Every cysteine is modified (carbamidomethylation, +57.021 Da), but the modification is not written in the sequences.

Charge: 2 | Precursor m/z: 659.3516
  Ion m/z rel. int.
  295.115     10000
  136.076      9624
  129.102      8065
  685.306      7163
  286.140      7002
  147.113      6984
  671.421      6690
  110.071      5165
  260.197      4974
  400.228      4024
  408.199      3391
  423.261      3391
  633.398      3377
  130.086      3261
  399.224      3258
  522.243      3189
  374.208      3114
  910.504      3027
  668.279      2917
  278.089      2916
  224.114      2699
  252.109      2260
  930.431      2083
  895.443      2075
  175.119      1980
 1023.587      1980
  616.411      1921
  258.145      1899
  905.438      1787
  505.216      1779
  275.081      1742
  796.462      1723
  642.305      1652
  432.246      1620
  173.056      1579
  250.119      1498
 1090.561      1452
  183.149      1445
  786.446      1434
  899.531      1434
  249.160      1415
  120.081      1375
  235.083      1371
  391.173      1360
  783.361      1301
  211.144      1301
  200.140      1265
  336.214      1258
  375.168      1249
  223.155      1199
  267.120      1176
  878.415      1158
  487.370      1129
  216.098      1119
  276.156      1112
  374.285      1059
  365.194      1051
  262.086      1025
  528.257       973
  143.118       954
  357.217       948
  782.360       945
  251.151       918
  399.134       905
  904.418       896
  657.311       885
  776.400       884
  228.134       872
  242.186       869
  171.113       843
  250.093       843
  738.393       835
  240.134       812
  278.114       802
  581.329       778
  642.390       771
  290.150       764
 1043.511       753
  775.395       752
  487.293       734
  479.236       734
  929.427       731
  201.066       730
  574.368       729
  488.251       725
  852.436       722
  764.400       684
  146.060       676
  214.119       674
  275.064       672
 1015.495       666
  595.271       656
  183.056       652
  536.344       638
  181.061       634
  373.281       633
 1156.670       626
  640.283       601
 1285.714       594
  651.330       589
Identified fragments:
- 110.071: H immonium
- 129.102: y1-H2O
- 130.086: y1-NH3
- 136.076: Y immonium
- 147.113: y1
- 183.149: internal-PI-CO
- 200.140: internal-IN-CO
- 211.144: internal-PI
- 223.155: internal-HI-CO
- 228.134: internal-IN
- 242.186: y2-H2O
- 250.119: internal-NY-CO
- 251.151: internal-HI
- 260.197: y2
- 278.114: internal-NY
- 365.194: internal-HIN
- 374.208: internal-YPI
- 375.168: internal-NYP
- 423.261: y3
- 487.293: internal-PIYI
- 488.251: internal-INYP
- 528.257: internal-HINY
- 536.344: y4
- 633.398: y5
- 796.462: y6
- 878.415: b7-NH3
- 895.443: b7
- 910.504: y7
- 1023.587: y8
Proposed sequence: (+42.01)-N(+0.98)HINYPIYIK
Posterior probability: 90%
Not ruled out: none found
PTMs: acetylation on the N-terminus and deamidation on N1
Calculated monoisotopic mass: 1316.6765 Da
Error: +9.2 ppm
Neutral mass: 1316.689 Da
Order not shown by the fragments: N1-H2

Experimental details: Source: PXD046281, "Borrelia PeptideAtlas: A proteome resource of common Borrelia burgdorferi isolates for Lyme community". The biological source of the sample is Borreliella burgdorferi. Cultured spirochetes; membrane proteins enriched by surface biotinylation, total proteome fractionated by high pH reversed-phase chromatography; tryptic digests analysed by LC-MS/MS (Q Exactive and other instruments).